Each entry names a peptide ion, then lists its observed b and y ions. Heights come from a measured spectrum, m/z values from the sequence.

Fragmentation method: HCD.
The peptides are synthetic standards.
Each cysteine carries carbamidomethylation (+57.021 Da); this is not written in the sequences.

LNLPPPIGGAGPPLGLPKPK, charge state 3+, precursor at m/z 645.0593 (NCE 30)
147.113 1 y1
228.134 2 b2
244.166 6 y2
341.218 1 b3
425.281 2 y8^2
438.271 18 b4
469.313 6 y4
473.808 5 y9^2
502.319 1 y10^2
535.324 2 b5
582.397 1 y5
594.859 1 y13^2
632.377 1 b6
639.419 6 y6
651.401 4 y14^2
699.927 15 y15^2
748.453 100 y16^2
752.503 2 y7
796.980 3 y17^2
849.556 7 y8
930.541 1 b10
946.608 1 y9
987.562 4 b11
1003.630 1 y10
1084.615 2 b12
1188.710 1 y13
1301.794 2 y14
1398.847 3 y15

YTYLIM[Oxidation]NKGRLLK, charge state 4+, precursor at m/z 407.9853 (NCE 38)
147.113 97 y1
260.197 20 y2
265.118 57 b2
293.705 6 y5^2
357.753 12 y6^2
373.281 6 y3
414.774 33 y7^2
428.182 5 b3
488.292 54 y8^2
489.290 6 y12^3
544.834 30 y9^2
586.404 100 y5
601.376 14 y10^2
682.908 4 y11^2
714.498 34 y6
828.541 67 y7
975.577 16 y8

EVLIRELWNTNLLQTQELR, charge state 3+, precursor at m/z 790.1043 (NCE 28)
175.119 21 y1
229.118 20 b2
288.203 15 y2
342.202 9 b3
417.246 8 y3
444.251 6 y7^2
455.286 5 b4
545.304 18 y4
577.322 11 b9^2
627.846 17 b10^2
646.352 61 y5
684.867 17 b11^2
740.430 6 b6
741.409 40 b12^2
758.399 17 y12^2
774.410 100 y6
853.514 28 b7
879.463 11 y14^2
887.495 83 y7
1000.579 23 y8
1014.055 12 y16^2
1039.594 18 b8
1041.055 8 b17^2
1070.597 14 y17^2
1114.621 18 y9
1153.636 12 b9
1215.669 7 y10
1254.684 9 b10
1368.727 12 b11
1481.811 6 b12

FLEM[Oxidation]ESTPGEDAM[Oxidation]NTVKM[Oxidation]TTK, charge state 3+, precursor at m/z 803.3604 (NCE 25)
261.160 26 b2
390.202 11 b3
537.238 7 b4
578.789 4 y10^2
636.302 4 y11^2
666.280 9 b5
729.334 5 y13^2
777.861 100 y14^2
828.384 24 y15^2
871.900 34 y16^2
936.422 27 y17^2
1009.939 24 y18^2
1074.461 31 y19^2

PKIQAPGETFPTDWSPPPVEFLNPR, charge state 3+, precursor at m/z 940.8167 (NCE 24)
226.155 1 b2
272.172 2 y2
339.239 1 b3
386.215 1 y3
461.753 1 b9^2
467.298 1 b4
486.269 2 y8^2
499.299 1 y4
534.795 11 y9^2
535.287 7 b10^2
538.335 7 b5
583.322 100 y10^2
583.814 59 b11^2
626.838 6 y11^2
634.338 1 b12^2
635.388 1 b6
646.367 2 y5
691.851 7 b13^2
719.878 1 y12^2
775.410 2 y6
784.891 5 b14^2
821.452 2 b8
828.407 16 b15^2
874.478 1 y7
876.441 5 y15^2
876.933 9 b16^2
922.499 2 b9
925.460 1 b17^2
949.975 1 y16^2
971.531 6 y8
1068.584 17 y9
1069.568 16 b10
1088.042 1 b20^2
1142.058 2 y20^2
1165.636 38 y10
1166.620 21 b11
1177.576 1 y21^2
1218.118 1 b22^2
1252.668 9 y11
1267.668 1 b12
1275.139 1 b23^2
1382.695 3 b13
1438.748 2 y12
1553.775 1 y13
1568.774 2 b14
1654.822 1 y14
1655.806 15 b15
1751.875 1 y15
1752.859 1 b16

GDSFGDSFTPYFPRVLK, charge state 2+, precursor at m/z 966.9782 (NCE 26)
147.113 5 y1
173.056 1 b2
260.088 7 b3
260.197 3 y2
359.265 1 y3
407.156 9 b4
464.178 2 b5
510.305 2 y8^2
515.366 2 y4
560.829 1 y9^2
579.205 8 b6
612.419 41 y5
634.364 1 y10^2
666.237 5 b7
677.880 8 y11^2
735.393 3 y12^2
759.488 15 y6
763.904 7 y13^2
787.849 1 b14^2
813.305 5 b8
837.438 6 y14^2
880.954 25 y15^2
893.925 1 b16^2
914.353 14 b9
922.551 4 y7
938.467 2 y16^2
1011.405 1 b10
1019.604 100 y8
1120.651 33 y9
1174.469 2 b11
1267.720 12 y10
1321.537 4 b12
1354.752 18 y11
1469.779 4 y12
1526.800 11 y13
1574.691 1 b14
1673.759 1 b15
1786.844 1 b16

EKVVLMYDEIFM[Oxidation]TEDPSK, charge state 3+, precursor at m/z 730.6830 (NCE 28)
147.113 16 y1
234.145 6 y2
258.145 8 b2
331.198 66 y3
357.213 11 b3
412.179 8 y7^2
446.225 20 y4
456.282 12 b4
485.713 37 y8^2
489.752 2 b8^2
542.255 8 y9^2
554.273 6 b9^2
575.267 18 y5
610.815 4 b10^2
664.290 1 y11^2
676.315 61 y6
700.406 19 b6
745.821 4 y12^2
823.350 56 y7
863.470 9 b7
930.426 1 b15^2
970.419 100 y8
978.496 15 b8
1083.503 14 y9
1107.539 50 b9
1212.545 6 y10
1220.623 24 b10
1327.572 5 y11
1367.692 4 b11

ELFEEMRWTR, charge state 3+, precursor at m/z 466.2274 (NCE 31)
175.119 5 y1
243.134 2 b2
276.167 2 y2
309.677 3 y4^2
375.197 17 y5^2
439.719 35 y6^2
462.246 4 y3
504.240 70 y7^2
577.774 100 y8^2
634.316 5 y9^2

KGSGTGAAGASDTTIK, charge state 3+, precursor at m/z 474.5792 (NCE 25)
147.113 17 y1
260.197 3 y2
280.145 15 b7^2
315.664 16 b8^2
330.177 3 b4
332.679 9 y6^2
344.175 14 b9^2
361.245 3 y3
368.198 9 y7^2
379.693 2 b10^2
396.709 3 y8^2
432.227 13 y9^2
462.292 8 y4
488.246 30 b6
559.283 100 b7
577.319 22 y5
630.321 27 b8
638.312 4 b15^2
664.351 72 y6
687.342 45 b9
735.388 21 y7
758.379 8 b10
792.410 52 y8
863.447 12 y9

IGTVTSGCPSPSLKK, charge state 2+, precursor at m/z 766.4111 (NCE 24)
147.113 14 y1
171.113 4 b2
272.160 22 b3
275.208 15 y2
371.229 11 b4
388.292 4 y3
472.277 7 b5
475.324 3 y4
559.309 4 b6
572.377 26 y5
581.300 25 y11^2
616.330 3 b7
630.834 25 y12^2
659.409 5 y6
681.358 38 y13^2
693.358 2 b14^2
709.869 45 y14^2
756.461 68 y7
776.361 10 b8
916.492 16 y8
960.445 9 b10
973.514 46 y9
1060.546 71 y10
1161.593 100 y11
1257.614 9 b13
1260.662 9 y12
1385.709 7 b14
1418.731 2 y14

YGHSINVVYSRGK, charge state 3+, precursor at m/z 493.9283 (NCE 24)
147.113 3 y1
204.134 1 y2
221.092 2 b2
305.669 13 y5^2
336.659 6 b6^2
355.203 14 y6^2
358.151 4 b3
360.235 1 y3
386.193 17 b7^2
404.737 2 y7^2
435.727 6 b8^2
445.183 1 b4
447.267 15 y4
461.759 4 y8^2
518.301 1 y9^2
558.267 3 b5
561.817 11 y10^2
610.331 100 y5
630.346 9 y11^2
658.857 6 y12^2
672.310 17 b6
709.399 25 y6
771.378 53 b7
808.468 3 y7
870.447 5 b8
922.510 1 y8

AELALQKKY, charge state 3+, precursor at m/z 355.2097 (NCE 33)
182.081 51 y1
201.087 73 b2
310.176 100 y2
314.171 19 b3
340.211 43 y5^2
375.729 52 y6^2
432.271 18 y7^2
438.271 91 y3
496.792 3 y8^2
566.330 49 y4
679.414 59 y5
750.451 62 y6

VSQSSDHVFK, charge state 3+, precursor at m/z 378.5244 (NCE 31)
147.113 53 y1
187.108 21 b2
265.658 7 y4^2
294.181 38 y2
366.687 7 y6^2
393.250 17 y3
410.203 19 y7^2
517.749 20 y9^2
530.309 23 y4
645.336 18 y5
732.367 29 y6
741.316 8 b7
819.400 100 y7